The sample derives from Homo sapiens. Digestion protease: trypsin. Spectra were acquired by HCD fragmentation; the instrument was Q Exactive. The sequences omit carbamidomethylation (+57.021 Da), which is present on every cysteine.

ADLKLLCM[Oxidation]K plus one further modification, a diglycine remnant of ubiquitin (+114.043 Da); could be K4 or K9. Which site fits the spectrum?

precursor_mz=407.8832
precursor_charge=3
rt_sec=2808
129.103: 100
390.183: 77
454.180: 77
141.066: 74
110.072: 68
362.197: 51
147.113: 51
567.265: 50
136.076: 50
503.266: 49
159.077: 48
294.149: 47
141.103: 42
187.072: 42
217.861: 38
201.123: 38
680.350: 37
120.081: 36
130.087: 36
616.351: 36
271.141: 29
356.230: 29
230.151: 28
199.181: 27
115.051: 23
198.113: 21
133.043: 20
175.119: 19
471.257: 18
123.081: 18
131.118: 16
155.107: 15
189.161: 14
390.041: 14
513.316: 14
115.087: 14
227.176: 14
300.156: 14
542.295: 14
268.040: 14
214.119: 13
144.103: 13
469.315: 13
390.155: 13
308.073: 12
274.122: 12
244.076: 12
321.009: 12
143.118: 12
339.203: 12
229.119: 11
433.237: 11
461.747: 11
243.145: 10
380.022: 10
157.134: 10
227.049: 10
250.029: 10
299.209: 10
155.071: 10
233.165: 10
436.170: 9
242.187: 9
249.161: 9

Take y1 at 147.113, y3 at 454.180 and y4 at 567.265: this evidence fits K4 and not K9. ADLK[GG]LLCM[Oxidation]K, with K4 as the site.

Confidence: 99%
Assignments: 147.113 y1, 294.149 y2, 454.180 y3, 567.265 y4, 680.350 y5, 461.747 y6 2+, 187.072 b2, 300.156 b3, 542.295 b4, 129.103 y1-H2O, 130.087 y1-NH3, 230.151 y2-CH4SO, 390.183 y3-CH4SO, 436.170 y3-H2O, 503.266 y4-CH4SO, 616.351 y5-CH4SO, 159.077 a2, 469.315 internal-LK[GG]L, 471.257 internal-DLK[GG], 133.043 Imm-C(cam)